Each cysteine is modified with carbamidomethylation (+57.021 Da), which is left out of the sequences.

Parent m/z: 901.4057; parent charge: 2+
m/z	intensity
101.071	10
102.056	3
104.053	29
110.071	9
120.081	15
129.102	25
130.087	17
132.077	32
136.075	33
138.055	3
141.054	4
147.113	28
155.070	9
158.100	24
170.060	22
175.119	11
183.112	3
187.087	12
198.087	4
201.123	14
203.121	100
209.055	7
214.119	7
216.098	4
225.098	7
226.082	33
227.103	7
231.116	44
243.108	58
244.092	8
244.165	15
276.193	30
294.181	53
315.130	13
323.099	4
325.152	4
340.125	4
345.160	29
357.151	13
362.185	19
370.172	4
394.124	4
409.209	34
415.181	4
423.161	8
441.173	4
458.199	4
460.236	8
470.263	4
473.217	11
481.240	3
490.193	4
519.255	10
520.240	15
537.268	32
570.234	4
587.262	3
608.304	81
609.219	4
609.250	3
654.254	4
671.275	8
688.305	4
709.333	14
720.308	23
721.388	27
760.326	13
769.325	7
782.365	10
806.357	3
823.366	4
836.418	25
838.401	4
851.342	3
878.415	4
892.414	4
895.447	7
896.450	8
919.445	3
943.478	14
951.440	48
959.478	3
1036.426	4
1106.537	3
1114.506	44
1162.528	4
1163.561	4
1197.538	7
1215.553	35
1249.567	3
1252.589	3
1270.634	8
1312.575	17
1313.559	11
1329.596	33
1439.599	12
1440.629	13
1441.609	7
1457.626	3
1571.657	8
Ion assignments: {"147.113": "y1 +K", "294.181": "y2 +F", "409.209": "y3 +D", "537.268": "y4 +Q", "608.304": "y5 +A", "721.388": "y6 +I", "836.418": "y7 +D", "951.440": "y8 +D", "1114.506": "y9 +Y", "1215.553": "y10 +T", "1329.596": "y11 +N", "231.116": "b2 +MV", "345.160": "b3 +N", "473.217": "b4 +Q", "587.262": "b5 +N", "688.305": "b6 +T", "129.102": "y1-18", "130.087": "y1-17", "519.255": "y4-18", "520.240": "y4-17", "1197.538": "y10-18", "1312.575": "y11-17", "1440.629": "y12-17", "570.234": "b5-17", "671.275": "b6-17", "203.121": "a2", "198.087": "int NT-18", "214.119": "int VN", "216.098": "int NT", "243.108": "int NQ", "244.092": "int QD", "315.130": "int AQD", "357.151": "int NQN", "394.124": "int YDD", "415.181": "int DDIA", "458.199": "int NQNT", "101.071": "imm(Q)", "104.053": "imm(M)", "120.081": "imm(F)", "136.075": "imm(Y)"}
Best candidate: MVNQNTYDDIAQDFK
ID confidence: 0.99
Mods: none
Chemical formula: C77H116N20O28S
Monoisotopic mass: 1800.7989 Da
Explained intensity: 65%
Protein match: Dynein axonemal intermediate chain 1 (DNAI1, Q9UI46)
Residues: 289-303
Organism: Homo sapiens
Precursor neutral mass: 1800.797 Da

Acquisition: Sampled organism(s): Homo sapiens. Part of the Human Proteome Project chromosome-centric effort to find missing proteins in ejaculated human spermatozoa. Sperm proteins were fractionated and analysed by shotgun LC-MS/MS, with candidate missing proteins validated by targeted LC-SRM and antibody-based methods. The protease here was trypsin. The experiment used HCD for fragmentation.